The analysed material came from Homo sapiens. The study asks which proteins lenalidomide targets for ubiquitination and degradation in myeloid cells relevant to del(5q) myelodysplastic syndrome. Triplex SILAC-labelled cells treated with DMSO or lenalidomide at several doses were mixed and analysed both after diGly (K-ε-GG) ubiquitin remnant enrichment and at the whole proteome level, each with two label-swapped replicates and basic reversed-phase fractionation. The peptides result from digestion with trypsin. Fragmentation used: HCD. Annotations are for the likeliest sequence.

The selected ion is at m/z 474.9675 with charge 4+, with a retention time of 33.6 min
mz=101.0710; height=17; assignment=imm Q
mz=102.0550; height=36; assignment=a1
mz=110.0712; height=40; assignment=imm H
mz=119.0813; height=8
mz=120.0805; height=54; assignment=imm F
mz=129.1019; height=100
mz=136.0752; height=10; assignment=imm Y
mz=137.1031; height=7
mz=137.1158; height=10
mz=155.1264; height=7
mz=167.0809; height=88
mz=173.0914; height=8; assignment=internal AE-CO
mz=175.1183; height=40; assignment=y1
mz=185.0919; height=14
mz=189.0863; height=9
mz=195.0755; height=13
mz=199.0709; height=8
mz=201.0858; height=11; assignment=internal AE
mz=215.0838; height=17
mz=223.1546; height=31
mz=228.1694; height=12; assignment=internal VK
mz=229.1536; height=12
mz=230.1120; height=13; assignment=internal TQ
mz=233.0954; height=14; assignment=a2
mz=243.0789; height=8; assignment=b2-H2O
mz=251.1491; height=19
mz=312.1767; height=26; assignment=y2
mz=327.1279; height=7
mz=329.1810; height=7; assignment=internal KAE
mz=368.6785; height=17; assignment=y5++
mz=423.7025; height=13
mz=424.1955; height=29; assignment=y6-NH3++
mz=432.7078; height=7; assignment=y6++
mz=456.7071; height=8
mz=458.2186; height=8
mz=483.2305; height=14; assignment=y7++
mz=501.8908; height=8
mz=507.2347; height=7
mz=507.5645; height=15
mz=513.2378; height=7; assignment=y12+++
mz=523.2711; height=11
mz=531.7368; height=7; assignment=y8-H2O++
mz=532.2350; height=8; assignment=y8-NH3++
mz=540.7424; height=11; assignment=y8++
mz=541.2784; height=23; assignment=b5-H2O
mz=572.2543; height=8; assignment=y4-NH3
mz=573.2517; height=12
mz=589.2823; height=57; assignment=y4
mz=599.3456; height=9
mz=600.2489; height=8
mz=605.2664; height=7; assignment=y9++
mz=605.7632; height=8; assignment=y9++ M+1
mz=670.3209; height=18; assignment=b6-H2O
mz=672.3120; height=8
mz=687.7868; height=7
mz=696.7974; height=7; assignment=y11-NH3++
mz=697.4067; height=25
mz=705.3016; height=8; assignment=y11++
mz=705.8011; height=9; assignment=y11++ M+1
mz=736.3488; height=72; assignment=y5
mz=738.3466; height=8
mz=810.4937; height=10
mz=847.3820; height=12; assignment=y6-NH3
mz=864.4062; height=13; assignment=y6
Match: EMVKAEEDTQFNYHR 0.99
PTMs: none | Monoisotopic mass: 1895.8472 Da | Species: Homo sapiens | Measured neutral mass: 1895.841 Da